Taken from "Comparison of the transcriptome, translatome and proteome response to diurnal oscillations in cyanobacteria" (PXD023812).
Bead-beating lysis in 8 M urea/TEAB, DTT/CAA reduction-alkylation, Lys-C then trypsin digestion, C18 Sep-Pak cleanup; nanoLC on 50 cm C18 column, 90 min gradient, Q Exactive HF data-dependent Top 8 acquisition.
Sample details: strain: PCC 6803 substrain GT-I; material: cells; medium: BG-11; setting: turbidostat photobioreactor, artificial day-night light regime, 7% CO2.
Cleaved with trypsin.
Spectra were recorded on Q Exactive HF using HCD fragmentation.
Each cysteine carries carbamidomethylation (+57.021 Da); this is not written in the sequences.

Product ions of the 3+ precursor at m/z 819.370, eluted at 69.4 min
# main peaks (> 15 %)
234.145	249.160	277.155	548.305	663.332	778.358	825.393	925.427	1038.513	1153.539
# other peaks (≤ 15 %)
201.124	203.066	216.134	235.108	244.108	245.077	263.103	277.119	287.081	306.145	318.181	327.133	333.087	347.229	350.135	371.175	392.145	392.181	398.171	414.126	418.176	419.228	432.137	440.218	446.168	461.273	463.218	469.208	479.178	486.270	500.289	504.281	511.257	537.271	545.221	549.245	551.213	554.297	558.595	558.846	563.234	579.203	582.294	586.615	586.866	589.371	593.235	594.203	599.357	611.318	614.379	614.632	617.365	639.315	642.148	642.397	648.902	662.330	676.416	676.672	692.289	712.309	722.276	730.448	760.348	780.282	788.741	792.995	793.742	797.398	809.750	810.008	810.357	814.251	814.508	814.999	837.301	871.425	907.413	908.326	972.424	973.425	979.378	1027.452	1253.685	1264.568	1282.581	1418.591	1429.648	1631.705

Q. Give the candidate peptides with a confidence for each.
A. IYYAAGWSDFEDLFDDSNISK (confidence 0.99)

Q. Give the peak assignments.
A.
201.124 IS internal
203.066 SD internal
216.134 y2-18
234.145 y2
235.108 YA internal
244.108 GW internal
245.077 ED internal
249.160 a2
263.103 DF internal
277.119 FE internal
277.155 b2
306.145 YAA internal
327.133 YY internal
347.229 y3
350.135 SDF internal
392.145 DFE internal
398.171 YYA internal
432.137 DDSN internal
440.218 b3
446.168 GWSD internal
461.273 y4
463.218 y8^2
469.208 YYAA internal
479.178 SDFE internal
511.257 b4
548.305 y5
554.297 a5
582.294 b5
611.318 a6
639.315 b6
663.332 y6
760.348 y7-18
778.358 y7
797.398 a7
825.393 b7
907.413 y8-18
925.427 y8
973.425 y17^2
1027.452 b9
1038.513 y9
1153.539 y10
1264.568 y11-18
1282.581 y11
1418.591 b12
1429.648 y12
1631.705 y14

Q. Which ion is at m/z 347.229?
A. Identity of m/z 347.229: y3 - the last 3 residues (ISK), charge 1+.